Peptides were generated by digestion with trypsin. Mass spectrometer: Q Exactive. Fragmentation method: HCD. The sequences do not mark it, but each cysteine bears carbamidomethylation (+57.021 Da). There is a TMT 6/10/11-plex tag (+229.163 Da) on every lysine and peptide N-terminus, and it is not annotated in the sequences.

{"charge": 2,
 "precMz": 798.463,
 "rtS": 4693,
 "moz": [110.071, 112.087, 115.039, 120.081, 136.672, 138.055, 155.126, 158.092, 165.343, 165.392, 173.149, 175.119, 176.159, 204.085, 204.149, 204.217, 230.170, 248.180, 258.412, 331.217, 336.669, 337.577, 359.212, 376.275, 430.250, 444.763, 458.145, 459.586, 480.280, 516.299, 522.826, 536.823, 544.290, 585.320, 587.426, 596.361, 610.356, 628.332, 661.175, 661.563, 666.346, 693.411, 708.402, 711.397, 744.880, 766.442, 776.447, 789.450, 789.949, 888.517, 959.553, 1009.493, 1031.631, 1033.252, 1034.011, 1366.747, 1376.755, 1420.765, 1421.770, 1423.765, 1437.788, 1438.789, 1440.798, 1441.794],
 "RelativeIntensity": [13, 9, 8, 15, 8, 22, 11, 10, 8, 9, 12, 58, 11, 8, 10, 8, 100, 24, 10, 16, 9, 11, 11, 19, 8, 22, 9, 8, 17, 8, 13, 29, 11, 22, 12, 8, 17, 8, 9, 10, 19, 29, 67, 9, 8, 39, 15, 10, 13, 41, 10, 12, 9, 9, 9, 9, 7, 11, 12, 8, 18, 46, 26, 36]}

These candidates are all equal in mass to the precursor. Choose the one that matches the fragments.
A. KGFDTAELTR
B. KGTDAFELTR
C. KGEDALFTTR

C.

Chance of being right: 99%
Assigned peaks:
Imm-R-17 112.087
Imm-F 120.081
y1-17 158.092
y1 175.119
whole tag 230.170
b5^2 480.280
b6^2 536.823
b1 587.426
b7^2 610.356
y6 708.402
b9^2 711.397
precursor-18^2 789.450
precursor-17^2 789.949
b4 888.517
b5 959.553
y9 1009.493